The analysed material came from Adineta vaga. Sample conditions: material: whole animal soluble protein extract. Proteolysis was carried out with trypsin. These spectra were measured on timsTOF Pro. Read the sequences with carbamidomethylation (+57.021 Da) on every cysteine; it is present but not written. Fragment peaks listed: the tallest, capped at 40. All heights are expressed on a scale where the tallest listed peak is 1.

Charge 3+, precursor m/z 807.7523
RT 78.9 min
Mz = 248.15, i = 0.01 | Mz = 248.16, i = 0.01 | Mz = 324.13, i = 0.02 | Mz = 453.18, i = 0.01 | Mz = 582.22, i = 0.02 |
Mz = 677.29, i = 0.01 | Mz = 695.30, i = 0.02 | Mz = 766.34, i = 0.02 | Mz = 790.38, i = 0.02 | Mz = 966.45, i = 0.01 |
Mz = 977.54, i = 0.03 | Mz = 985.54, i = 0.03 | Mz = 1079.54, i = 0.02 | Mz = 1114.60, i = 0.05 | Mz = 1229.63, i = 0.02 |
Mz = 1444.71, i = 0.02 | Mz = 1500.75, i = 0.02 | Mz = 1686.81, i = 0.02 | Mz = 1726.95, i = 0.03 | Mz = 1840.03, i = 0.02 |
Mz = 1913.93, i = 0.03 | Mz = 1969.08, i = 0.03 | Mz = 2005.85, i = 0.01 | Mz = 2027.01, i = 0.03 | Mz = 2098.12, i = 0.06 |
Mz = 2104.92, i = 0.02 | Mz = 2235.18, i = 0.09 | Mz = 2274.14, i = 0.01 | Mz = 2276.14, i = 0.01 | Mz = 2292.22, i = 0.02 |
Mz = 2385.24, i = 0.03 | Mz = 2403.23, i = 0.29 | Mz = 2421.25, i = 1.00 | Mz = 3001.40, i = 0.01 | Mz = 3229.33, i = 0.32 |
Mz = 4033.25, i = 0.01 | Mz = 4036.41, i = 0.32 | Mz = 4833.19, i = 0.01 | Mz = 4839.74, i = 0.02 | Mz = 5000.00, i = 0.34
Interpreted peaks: y2 (248.16) | b3 (324.13) | b4 (453.18) | b5 (582.22) | b6-H2O (677.29) | b6 (695.30) | b7 (766.34) | b9 (966.45) | y9 (977.54) | b10 (1079.54) | y10 (1114.60) | y11 (1229.63) | b13 (1444.71) | b16 (1686.81) | y16 (1726.95) | y17 (1840.03) | b18 (1913.93) | y18 (1969.08) | b19 (2027.01) | y19 (2098.12) | y20 (2235.18) | y21 (2292.22) | parent (2421.25)
Assignment: EGHEEIASLLIDHGANLNLFTK
Conf.: confident, 99%
Mods: none | Molecular formula: C107H169N29O35 | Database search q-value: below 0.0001